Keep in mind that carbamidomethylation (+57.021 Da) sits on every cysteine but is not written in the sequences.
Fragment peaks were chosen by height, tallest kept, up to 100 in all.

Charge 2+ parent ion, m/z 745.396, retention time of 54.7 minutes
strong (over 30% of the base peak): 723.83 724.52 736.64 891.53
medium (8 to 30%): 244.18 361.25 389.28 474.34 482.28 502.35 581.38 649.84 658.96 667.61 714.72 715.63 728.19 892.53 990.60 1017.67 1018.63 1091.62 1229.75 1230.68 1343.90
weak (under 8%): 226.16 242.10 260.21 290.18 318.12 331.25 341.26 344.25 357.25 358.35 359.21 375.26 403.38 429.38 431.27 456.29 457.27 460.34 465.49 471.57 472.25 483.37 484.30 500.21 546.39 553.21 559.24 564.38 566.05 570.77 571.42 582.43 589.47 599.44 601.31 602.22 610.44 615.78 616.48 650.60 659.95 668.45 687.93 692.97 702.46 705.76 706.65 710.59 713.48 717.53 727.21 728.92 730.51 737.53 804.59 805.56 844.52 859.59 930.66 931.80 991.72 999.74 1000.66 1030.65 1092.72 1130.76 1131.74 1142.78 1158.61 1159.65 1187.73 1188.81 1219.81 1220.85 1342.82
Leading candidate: [Carbamyl]-LNQTVSSKEEAIK - 0.85
PTMs: carbamylation on the N-terminus
Calculated mass: 1488.7784 Da
Backbone bonds with an ion: 10 of 12
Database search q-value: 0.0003
Source protein: Mannitol-specific phosphotransferase enzyme IIA component (mtlF, C0H3V2)
Residues: 11-23
Protein's organism: Bacillus subtilis
Order not shown by the fragments: N2-Q3
What each peak is:
p-H2O++	736.64
y8+	891.53
y12++	667.61
y10+	1091.62
y9+	990.60
b4-H2O+	482.28
b5-H2O+	581.38
y8+ isotope	892.53
b12+	1343.90
b11+	1230.68
y10+ isotope	1092.72
y9+ isotope	991.72
y5+	589.47
b10+	1159.65
y3+	331.25
y2+	260.21
y6+	717.53
b4+	500.21
y4+	460.34
b5+	599.44
a4+	472.25
b9+	1030.65

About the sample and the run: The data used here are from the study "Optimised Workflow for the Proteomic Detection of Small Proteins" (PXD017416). Species of origin: Bacillus subtilis subsp. subtilis str. 168. Cells sonicated; optional small-protein enrichment on 8.5 nm pore styrene-divinylbenzene resin; TCEP/iodoacetamide; digestion with trypsin, Lys-C or Arg-C (RapiGest in main experiment); C18 tips; nanoLC C18 20 cm; top20 CID on Orbitrap Elite or top10 HCD on Q Exactive. Sample details: strain: 168 trp+; material: cells; extract: Lys-C digest; method: LTQ Orbitrap Elite, CID. Proteins were digested with trypsin. The fragmentation method was CID. Fragment tolerance: 0.5 m/z.